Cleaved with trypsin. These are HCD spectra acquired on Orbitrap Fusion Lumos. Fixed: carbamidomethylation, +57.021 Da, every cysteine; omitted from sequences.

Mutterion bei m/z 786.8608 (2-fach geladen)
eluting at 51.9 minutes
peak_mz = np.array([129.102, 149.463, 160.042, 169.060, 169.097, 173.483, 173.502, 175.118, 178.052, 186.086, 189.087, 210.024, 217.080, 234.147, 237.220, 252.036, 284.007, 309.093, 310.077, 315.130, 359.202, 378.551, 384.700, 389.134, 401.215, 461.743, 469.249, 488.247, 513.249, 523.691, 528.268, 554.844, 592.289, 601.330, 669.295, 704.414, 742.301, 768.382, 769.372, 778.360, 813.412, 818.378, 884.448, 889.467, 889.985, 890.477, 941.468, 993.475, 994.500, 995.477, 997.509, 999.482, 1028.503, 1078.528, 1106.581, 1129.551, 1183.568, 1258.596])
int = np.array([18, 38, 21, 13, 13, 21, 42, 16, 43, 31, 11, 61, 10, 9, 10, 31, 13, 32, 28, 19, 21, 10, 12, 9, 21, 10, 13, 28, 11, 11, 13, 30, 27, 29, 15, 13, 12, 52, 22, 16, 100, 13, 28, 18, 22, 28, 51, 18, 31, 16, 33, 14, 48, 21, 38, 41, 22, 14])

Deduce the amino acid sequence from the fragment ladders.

With a charge of 2+, the precursor at m/z 786.8608 amounts to 1571.707 Da as a neutral molecule.

Start at 19.018 (water plus a proton) and follow the y series from the C-terminus:
y1 175.118: +156.100 = R
y3 401.215: +226.097 = possibly E + P (order not shown)
y4 488.247: +87.032 = S
y5 601.330: +113.083 = L/I
y7 813.412: +212.082 = possibly D + P (order not shown)
y8 884.448: +71.036 = A
y9 941.468: +57.020 = G
y10 1028.503: +87.035 = S
y11 1129.551: +101.048 = T
y12 1258.596: +129.045 = E
Beyond the last y ion, up to the whole peptide (MH+): 314.12 = possibly Q + W (order not shown)

b ions, from the N-terminus, starting at a proton (1.007):
b2 186.086: +185.079 = possibly A + N, or G + Q (order not shown)
b3 315.130: +129.044 = E

Together the steps give <185.079>EETSGA<212.082>LS<226.097>R, with each open stretch written as its mass. L is written for L/I.

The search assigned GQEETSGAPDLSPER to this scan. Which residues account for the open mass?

The gap of 185.079 is GQ, calculated 185.080.
The gap of 212.082 is PD, calculated 212.080.
The gap of 226.097 is PE, calculated 226.095.
Calculated mass 1571.706 Da; observed 1571.707 Da.

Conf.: very high, 99%
Peak assignments:
- y(1), 175.118
- y(3), 401.215
- y(4), 488.247
- y(5), 601.330
- y(7), 813.412
- y(8), 884.448
- y(9), 941.468
- y(10), 1028.503
- y(11), 1129.551
- y(12), 1258.596
- b(2), 186.086
- b(3), 315.130
- b(2)-NH3, 169.060
- b(8)-H2O, 742.301